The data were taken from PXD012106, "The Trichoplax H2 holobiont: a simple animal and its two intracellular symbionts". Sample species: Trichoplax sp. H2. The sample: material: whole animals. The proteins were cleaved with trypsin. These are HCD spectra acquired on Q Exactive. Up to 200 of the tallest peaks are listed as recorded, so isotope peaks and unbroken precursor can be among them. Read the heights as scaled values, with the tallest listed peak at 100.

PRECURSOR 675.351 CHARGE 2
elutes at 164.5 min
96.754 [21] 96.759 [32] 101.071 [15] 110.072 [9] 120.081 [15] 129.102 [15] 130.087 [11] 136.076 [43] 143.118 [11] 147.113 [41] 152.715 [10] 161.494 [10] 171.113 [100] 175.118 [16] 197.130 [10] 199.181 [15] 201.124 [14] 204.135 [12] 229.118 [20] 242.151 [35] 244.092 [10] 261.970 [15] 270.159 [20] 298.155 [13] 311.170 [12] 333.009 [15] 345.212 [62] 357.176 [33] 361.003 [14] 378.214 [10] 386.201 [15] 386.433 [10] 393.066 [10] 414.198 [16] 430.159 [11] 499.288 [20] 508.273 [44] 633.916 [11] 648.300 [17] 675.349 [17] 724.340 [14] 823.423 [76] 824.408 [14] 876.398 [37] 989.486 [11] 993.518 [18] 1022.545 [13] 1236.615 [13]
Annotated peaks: y1-H2O 129.102, y1-NH3 130.087, immonium Y 136.076, a2 143.118, y1 147.113, b2 171.113, VT internal 201.124, b3 242.151, GAD internal 244.092, y3 345.212, b4 357.176, a5 386.201, b5 414.198, y4 508.273, parent 2+ 675.349, y6 724.340, y7 823.423, b9-H2O 824.408, y9 993.518, y12 1236.615
Match: LGADGIVTDYPTK
Est. probability: 0.99
Could also be: n/a
PTMs: none; Calculated mass: 1348.6874 Da; Share of listed intensity explained: 59%; Cleavages seen: 10 of 12; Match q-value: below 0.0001; Order not fixed by the main ion series: T8-D9, P11-T12